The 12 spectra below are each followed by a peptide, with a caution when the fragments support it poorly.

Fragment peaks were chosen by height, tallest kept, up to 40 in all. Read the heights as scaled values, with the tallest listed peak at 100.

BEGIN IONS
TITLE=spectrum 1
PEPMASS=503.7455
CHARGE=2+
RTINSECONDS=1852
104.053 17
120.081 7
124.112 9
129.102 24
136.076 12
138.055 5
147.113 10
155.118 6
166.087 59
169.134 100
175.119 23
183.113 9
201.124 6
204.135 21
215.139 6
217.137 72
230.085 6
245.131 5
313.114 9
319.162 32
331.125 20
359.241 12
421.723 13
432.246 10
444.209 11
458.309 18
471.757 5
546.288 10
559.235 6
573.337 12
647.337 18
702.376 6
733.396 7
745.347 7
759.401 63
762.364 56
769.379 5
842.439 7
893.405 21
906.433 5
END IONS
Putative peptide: IMN(+0.98)TNIDGK
Chance of being right: 99%
Lower-ranked matches: none close
Ion assignments: a2 at 217.137 | y7 at 762.364 | y3 at 319.162 | y1-18 at 129.102 | y2 at 204.135 | y8 at 893.405 | int(N(+0.98)TN) at 331.125 | y6 at 647.337 | imm(M) at 104.053 | int(N(+0.98)TNI) at 444.209 | y5 at 546.288 | y1 at 147.113 | y4 at 432.246 | int(N(+0.98)TN-18) at 313.114 | b2 at 245.131

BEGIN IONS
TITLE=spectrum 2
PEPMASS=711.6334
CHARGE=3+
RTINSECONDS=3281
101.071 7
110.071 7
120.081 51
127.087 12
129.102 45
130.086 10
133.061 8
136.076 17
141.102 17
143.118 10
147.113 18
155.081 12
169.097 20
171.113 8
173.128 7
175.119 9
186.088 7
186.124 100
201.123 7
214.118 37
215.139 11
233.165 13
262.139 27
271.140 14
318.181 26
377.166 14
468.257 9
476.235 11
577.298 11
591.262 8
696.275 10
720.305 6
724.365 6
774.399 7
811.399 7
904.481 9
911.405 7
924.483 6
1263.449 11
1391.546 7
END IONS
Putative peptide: NVGIFIKDDS(+79.97)DEEDVDDK
Chance of being right: 90%
Lower-ranked matches: none close
Ion assignments: a2 at 186.124 | imm(F) at 120.081 | y1-18 at 129.102 | b2 at 214.118 | y2 at 262.139 | int(GIF) at 318.181 | y1 at 147.113 | y3 at 377.166 | b3 at 271.140 | y11-98 at 1263.449 | y4 at 476.235 | y12-98^2 at 696.275 | int(GI-28) at 143.118 | y1-17 at 130.086 | int(GI) at 171.113 | y5 at 591.262 | y16-98^2 at 911.405 | y12-98 at 1391.546 | y6 at 720.305

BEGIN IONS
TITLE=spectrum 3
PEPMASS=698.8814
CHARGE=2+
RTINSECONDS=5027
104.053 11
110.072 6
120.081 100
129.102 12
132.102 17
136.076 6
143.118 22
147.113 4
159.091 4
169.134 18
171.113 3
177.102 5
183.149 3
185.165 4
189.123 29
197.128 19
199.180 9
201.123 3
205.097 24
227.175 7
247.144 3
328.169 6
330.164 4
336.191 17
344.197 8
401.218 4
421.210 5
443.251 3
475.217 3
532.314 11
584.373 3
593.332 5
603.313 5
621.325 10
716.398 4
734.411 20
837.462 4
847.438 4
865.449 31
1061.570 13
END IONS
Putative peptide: KYETVIMPVFGI
Chance of being right: 99%
Lower-ranked matches: none close
Ion assignments: imm(F) at 120.081 | b7 at 865.449 | y2 at 189.123 | int(FG) at 205.097 | b6 at 734.411 | int(PV) at 197.128 | int(PV-28) at 169.134 | y3 at 336.191 | y1 at 132.102 | b9 at 1061.570 | y5 at 532.314 | imm(M) at 104.053 | b5 at 621.325 | int(PVF) at 344.197 | int(MPV) at 328.169 | imm(Y) at 136.076 | int(FG-28) at 177.102 | b5-18 at 603.313 | a5 at 593.332 | b3 at 421.210 | b7-18 at 847.438 | b6-18 at 716.398 | int(PVFG) at 401.218 | int(ETV) at 330.164 | int(TV) at 201.123 | y2-18 at 171.113 | int(VF) at 247.144 | int(ETVI) at 443.251

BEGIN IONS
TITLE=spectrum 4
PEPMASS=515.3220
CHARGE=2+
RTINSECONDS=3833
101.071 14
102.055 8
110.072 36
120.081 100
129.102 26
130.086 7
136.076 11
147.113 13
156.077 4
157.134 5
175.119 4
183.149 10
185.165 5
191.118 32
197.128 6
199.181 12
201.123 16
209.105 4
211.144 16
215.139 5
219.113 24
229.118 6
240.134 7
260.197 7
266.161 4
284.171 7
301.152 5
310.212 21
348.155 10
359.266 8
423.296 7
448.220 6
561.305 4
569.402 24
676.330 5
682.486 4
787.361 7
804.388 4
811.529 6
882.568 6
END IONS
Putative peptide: FAEIPIVIK
Chance of being right: 99%
Lower-ranked matches: none close
Ion assignments: imm(F) at 120.081 | a2 at 191.118 | y1-18 at 129.102 | b2 at 219.113 | y5 at 569.402 | int(PIV) at 310.212 | int(IP) at 211.144 | y1 at 147.113 | int(IP-28) at 183.149 | b3 at 348.155 | y3 at 359.266 | imm(E) at 102.055 | y1-17 at 130.086 | int(IPIV) at 423.296 | y2 at 260.197 | y8 at 882.568 | y7 at 811.529 | y6 at 682.486

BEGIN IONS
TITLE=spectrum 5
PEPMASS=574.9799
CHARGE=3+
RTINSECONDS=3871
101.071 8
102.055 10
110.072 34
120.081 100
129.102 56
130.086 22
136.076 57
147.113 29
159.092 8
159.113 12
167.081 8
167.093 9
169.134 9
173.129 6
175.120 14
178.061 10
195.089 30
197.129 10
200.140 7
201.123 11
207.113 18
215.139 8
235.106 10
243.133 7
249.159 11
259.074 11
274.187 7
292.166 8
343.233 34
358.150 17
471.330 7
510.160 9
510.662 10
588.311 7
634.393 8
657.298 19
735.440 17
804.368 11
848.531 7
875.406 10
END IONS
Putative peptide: GHYLGEFALTYKPVK
Chance of being right: 99%
Lower-ranked matches: none close
Ion assignments: imm(F) at 120.081 | imm(Y) at 136.076 | y1-18 at 129.102 | imm(H) at 110.072 | y3 at 343.233 | b2 at 195.089 | y1 at 147.113 | y1-17 at 130.086 | b6 at 657.298 | b3 at 358.150 | y6 at 735.440 | b7 at 804.368 | b8 at 875.406 | int(PV) at 197.129 | imm(E) at 102.055 | a2 at 167.093 | int(PV-28) at 169.134 | y5 at 634.393 | int(YK) at 292.166 | int(LT) at 215.139 | y4 at 471.330 | y7 at 848.531

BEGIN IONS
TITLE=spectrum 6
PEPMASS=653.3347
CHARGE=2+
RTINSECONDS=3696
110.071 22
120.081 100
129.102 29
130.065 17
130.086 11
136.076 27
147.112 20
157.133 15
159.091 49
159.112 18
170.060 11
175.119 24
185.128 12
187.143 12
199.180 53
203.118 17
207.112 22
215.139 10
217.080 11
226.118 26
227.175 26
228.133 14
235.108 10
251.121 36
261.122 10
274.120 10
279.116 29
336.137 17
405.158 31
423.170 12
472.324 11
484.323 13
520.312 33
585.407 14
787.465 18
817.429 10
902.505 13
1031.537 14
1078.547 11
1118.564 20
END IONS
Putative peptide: WSEDSDILAIR picked at isotope +1
Chance of being right: 90%
Lower-ranked matches: none close
Ion assignments: imm(W) at 159.091 | y1 at 175.119 | y10 at 1118.564 | y7 at 787.465 | y5 at 585.407 | y9 at 1031.537 | y8 at 902.505 | y4 at 472.324 | b2 at 274.120

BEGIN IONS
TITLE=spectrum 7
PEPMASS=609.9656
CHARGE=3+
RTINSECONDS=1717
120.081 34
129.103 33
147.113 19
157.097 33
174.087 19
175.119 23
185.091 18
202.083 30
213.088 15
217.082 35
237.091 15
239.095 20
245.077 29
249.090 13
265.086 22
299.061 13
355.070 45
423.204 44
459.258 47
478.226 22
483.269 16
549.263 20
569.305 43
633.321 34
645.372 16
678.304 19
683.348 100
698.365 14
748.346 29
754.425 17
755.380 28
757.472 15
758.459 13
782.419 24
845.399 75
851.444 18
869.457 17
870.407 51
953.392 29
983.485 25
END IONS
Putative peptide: RPLSN(+0.98)NVSNPDSSPSQK
Chance of being right: 90%
Lower-ranked matches: none close
Ion assignments: b6 at 683.348 | y8 at 845.399 | y4 at 459.258 | y8^2 at 423.204 | b5 at 569.305 | y6 at 633.321 | int(SP-28) at 157.097 | y1-18 at 129.103 | int(SN) at 202.083 | y7 at 748.346 | b9 at 983.485 | b7 at 782.419 | b3-18^2 at 175.119 | int(SN-28) at 174.087 | y1 at 147.113 | b8-18 at 851.444 | int(SP) at 185.091 | b8 at 869.457 | a7 at 754.425 | int(PD) at 213.088

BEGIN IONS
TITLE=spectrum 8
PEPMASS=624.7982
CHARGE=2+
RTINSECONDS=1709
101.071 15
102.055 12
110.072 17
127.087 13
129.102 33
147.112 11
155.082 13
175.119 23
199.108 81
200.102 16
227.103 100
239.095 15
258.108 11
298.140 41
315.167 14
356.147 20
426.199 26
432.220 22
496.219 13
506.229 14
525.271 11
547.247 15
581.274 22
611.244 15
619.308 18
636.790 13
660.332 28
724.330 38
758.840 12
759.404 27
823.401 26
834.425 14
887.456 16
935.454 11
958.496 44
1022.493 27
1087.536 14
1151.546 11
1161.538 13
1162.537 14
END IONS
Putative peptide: PEAQVIDM(+15.99)SSR
Chance of being right: 99%
Lower-ranked matches: none close
Ion assignments: b2 at 227.103 | a2 at 199.108 | y9-64 at 958.496 | b3 at 298.140 | y6 at 724.330 | y6-64 at 660.332 | y9 at 1022.493 | y7-64 at 759.404 | b4 at 426.199 | y7 at 823.401 | y1 at 175.119 | y4-64 at 432.220 | y8-64 at 887.456 | int(AQ) at 200.102 | y5-64 at 547.247 | y5 at 611.244 | imm(Q) at 101.071 | y10-64 at 1087.536 | y4 at 496.219 | imm(E) at 102.055 | b5 at 525.271 | y10 at 1151.546

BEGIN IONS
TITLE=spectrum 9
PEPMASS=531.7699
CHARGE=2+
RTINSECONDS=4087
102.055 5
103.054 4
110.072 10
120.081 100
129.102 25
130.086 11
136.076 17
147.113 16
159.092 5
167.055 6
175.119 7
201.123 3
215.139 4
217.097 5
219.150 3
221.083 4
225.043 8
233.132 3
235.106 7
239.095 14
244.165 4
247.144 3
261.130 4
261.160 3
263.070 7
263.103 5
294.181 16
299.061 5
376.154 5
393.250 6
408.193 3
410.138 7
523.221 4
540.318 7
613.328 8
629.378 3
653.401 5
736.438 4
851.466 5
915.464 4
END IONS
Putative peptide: FDM(+15.99)IFVFK
Chance of being right: 99%
Lower-ranked matches: none close
Ion assignments: imm(F) at 120.081 | y1-18 at 129.102 | y2 at 294.181 | y1 at 147.113 | y1-17 at 130.086 | int(DM(+15.99)) at 263.070 | a2 at 235.106 | y4 at 540.318 | b3 at 410.138 | y3 at 393.250 | b2 at 263.103 | int(DM(+15.99)I) at 376.154 | y7-64 at 851.466 | y5 at 653.401 | b4 at 523.221 | y6-64 at 736.438 | y7 at 915.464 | int(FV) at 247.144 | int(M(+15.99)IF) at 408.193 | int(IF) at 261.160 | int(FV-28) at 219.150

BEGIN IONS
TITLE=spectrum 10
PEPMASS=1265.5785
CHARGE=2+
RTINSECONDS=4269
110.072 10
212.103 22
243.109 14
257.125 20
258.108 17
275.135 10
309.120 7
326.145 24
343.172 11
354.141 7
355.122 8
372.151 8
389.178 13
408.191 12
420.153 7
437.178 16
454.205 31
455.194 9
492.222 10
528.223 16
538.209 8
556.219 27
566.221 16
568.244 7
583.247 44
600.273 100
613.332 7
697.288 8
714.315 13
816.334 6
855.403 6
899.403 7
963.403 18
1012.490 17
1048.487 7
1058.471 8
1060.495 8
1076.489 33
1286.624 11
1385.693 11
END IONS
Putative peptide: EAM(+15.99)AHPYFLPIVN(+0.98)GQMNPNNQQ
Chance of being right: 75%
Lower-ranked matches: EAMAH(+15.99)PYFLPIVN(+0.98)GQMNPNNQQ, 10%
Ion assignments (best match): y5 at 600.273 | y5-17 at 583.247 | b9 at 1076.489 | int(PNNQ) at 454.205 | b5 at 556.219 | int(NPN) at 326.145 | int(NP) at 212.103 | y2-18 at 257.125 | b8 at 963.403 | b9-64 at 1012.490 | y2-17 at 258.108 | a5 at 528.223 | int(NQ) at 243.109 | y3 at 389.178 | y6 at 714.315 | int(PYF) at 408.191 | b12 at 1385.693 | b11 at 1286.624 | imm(H) at 110.072 | y2 at 275.135 | b5-64 at 492.222 | b9-18 at 1058.471 | y3-17 at 372.151 | y6-17 at 697.288 | b5-18 at 538.209 | b8-64 at 899.403 | a9 at 1048.487 | b7 at 816.334

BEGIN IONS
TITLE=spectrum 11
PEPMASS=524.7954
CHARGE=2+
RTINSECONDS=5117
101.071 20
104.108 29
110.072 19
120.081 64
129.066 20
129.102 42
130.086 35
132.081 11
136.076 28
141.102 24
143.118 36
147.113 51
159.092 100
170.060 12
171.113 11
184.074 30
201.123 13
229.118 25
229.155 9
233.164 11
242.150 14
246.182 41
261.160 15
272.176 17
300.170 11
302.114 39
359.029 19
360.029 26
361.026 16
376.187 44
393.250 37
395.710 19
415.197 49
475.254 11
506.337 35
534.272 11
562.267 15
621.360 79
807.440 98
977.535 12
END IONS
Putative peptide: AGLWDLFVK
Chance of being right: 99%
Lower-ranked matches: none close
Ion assignments: imm(W) at 159.092 | y6 at 807.440 | y5 at 621.360 | imm(F) at 120.081 | y1 at 147.113 | int(LWD) at 415.197 | int(DLF) at 376.187 | y1-18 at 129.102 | y2 at 246.182 | int(WD) at 302.114 | y3 at 393.250 | int(GL-28) at 143.118 | y1-17 at 130.086 | y4 at 506.337 | int(DL) at 229.118 | b2 at 129.066 | a2 at 101.071 | y6-17^2 at 395.710 | int(LW-28) at 272.176 | int(LF) at 261.160 | int(WDLF) at 562.267 | b3 at 242.150 | int(DL-28) at 201.123 | int(DLFV) at 475.254 | int(LF-28) at 233.164 | int(GL) at 171.113 | int(LW) at 300.170 | y2-17 at 229.155

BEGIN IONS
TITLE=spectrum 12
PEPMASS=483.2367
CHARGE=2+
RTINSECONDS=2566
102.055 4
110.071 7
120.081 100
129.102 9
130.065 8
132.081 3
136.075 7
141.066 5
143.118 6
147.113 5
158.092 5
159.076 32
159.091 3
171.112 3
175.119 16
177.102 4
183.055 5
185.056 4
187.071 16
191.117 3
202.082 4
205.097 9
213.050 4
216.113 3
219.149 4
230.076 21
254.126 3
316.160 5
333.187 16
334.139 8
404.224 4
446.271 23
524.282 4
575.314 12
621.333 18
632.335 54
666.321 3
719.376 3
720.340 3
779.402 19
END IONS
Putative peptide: DAFGEIGTR
Chance of being right: 99%
Lower-ranked matches: none close
Ion assignments: imm(F) at 120.081 | y6 at 632.335 | a2 at 159.076 | y4 at 446.271 | y7 at 779.402 | b2 at 187.071 | y1 at 175.119 | y3 at 333.187 | y5 at 575.314 | int(FG) at 205.097 | b3 at 334.139 | int(IG-28) at 143.118 | y1-17 at 158.092 | y3-17 at 316.160 | imm(E) at 102.055 | int(FG-28) at 177.102 | int(IG) at 171.112

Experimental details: The sample under study is from Drosophila melanogaster. The protease here was trypsin. The spectra come from Q Exactive, and fragmentation was by HCD.